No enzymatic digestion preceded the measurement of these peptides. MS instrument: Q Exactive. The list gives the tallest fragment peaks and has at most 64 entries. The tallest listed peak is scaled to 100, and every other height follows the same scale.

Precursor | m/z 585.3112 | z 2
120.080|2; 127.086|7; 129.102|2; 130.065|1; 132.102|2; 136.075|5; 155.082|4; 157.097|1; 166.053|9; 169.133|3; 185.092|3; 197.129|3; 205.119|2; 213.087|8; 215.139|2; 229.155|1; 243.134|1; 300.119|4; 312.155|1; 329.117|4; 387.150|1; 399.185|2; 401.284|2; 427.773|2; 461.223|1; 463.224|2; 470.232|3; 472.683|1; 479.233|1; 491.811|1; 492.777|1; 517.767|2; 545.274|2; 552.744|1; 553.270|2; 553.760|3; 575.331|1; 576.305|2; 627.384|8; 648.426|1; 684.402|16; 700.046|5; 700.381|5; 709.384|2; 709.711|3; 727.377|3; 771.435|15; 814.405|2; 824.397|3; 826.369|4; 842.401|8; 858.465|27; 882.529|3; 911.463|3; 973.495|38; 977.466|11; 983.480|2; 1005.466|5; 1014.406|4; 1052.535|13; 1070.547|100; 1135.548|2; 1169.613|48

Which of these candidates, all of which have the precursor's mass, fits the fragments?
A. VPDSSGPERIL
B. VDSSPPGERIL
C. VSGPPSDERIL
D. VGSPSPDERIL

A, i.e. VPDSSGPERIL. How many b and y ions does each candidate match? 12 for A, 5 for B, 4 for C and 5 for D.

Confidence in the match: 0.99
Interpreted peaks: 127.09 [internal GP-CO], 132.10 [y1], 155.08 [internal GP], 169.13 [a2], 185.09 [internal PD-CO], 197.13 [b2], 213.09 [internal PD], 300.12 [internal PDS], 312.16 [b3], 387.15 [internal PDSS], 399.19 [b4], 401.28 [y3], 463.22 [b9^2], 576.31 [prec-H2O^2], 627.38 [y5], 684.40 [y6], 771.44 [y7], 858.47 [y8], 973.50 [y9], 1052.54 [y10-H2O], 1070.55 [y10], 1169.61 [prec]